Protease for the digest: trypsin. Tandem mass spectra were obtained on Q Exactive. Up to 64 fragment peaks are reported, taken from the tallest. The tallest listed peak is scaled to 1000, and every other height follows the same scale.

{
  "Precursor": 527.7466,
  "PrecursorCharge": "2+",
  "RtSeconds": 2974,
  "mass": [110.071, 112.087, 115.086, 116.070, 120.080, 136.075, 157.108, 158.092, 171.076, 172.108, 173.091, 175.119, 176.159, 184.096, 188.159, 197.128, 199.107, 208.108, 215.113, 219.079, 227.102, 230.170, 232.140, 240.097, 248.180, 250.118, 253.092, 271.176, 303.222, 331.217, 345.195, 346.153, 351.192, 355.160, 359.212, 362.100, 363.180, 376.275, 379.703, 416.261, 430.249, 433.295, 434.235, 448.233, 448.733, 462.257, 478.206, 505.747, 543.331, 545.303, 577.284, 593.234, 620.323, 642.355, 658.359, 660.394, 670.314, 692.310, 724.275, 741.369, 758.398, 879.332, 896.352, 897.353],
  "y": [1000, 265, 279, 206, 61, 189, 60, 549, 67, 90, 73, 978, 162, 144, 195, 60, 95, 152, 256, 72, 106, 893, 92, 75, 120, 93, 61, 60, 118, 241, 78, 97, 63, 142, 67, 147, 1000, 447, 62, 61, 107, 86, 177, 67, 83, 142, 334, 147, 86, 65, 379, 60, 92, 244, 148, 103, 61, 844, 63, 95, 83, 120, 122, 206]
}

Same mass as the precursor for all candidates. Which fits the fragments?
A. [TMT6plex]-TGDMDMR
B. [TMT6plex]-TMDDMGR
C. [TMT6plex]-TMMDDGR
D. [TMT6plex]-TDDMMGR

B
b and y ions that find a matching peak: 3 for A, 10 for B, 6 for C and 6 for D.

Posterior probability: 99%
Fragment annotation: y1 +R 175.12, y2 +G 232.14, y3 +M 363.18, y4 +D 478.21, y5 +D 593.23, y6 +M 724.28, b1 +[TMT6plex]-T 331.22, b2 +M 462.26, b3 +D 577.28, b4 +D 692.31, y1-H2O 157.11, y1-NH3 158.09, y2-NH3 215.11, y3-NH3 346.15, a1 303.22, MDD internal 362.10, imm. R-NH3 112.09, cleaved tag 230.17